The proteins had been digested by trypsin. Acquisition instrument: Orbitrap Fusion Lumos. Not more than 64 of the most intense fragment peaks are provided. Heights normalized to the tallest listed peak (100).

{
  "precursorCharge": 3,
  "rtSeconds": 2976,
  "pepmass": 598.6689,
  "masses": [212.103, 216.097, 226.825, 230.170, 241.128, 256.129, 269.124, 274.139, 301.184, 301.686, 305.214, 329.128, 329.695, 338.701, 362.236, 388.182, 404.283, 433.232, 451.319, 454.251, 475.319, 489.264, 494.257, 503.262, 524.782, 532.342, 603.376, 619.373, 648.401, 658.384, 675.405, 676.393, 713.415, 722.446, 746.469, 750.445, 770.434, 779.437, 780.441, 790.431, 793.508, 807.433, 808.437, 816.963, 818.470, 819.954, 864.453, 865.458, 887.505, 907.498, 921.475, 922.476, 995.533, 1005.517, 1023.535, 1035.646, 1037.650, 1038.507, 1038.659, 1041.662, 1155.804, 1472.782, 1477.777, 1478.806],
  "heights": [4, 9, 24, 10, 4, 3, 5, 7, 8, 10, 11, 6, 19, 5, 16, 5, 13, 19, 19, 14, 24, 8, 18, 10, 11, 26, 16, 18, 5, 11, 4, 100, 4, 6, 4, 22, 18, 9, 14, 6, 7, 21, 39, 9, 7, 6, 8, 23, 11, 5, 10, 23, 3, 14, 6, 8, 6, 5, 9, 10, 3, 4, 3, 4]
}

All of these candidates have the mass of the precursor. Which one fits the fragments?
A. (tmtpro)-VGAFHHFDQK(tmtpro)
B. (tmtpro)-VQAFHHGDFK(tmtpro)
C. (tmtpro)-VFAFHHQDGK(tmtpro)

It's B: (tmtpro)-VQAFHHGDFK(tmtpro). Matched b and y ion counts: 3 for A, 10 for B and 2 for C.

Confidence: 99%
What each peak is: 451.319 y1+, 713.415 y3+, 770.434 y4+, 907.498 y5+, 454.251 y5++, 404.283 b1+, 532.342 b2+, 603.376 b3+, 750.445 b4+, 887.505 b5+, 722.446 a4+, 305.214 tag ion